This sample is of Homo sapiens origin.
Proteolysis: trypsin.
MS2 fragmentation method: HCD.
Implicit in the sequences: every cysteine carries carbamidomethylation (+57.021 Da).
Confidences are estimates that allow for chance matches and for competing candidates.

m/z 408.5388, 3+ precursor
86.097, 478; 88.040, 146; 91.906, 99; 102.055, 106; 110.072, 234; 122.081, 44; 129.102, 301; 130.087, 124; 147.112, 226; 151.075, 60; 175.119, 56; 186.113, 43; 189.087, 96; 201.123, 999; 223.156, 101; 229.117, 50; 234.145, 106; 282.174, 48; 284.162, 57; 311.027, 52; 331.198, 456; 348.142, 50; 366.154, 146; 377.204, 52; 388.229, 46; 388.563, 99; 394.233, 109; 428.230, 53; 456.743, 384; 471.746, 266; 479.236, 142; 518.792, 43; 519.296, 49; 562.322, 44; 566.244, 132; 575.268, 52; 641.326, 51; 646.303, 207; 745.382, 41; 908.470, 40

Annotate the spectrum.
y1 147.11, y2 234.15, y3 331.20, y5 575.27, y6 646.30, b3 366.15, b4 479.24, y1-H2O 129.10, y1-NH3 130.09, b3-H2O 348.14, imm. L/I 86.10, imm. D 88.04, imm. E 102.06, imm. H 110.07

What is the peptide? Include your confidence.
NNHIVAEDPSK (firm, 99%)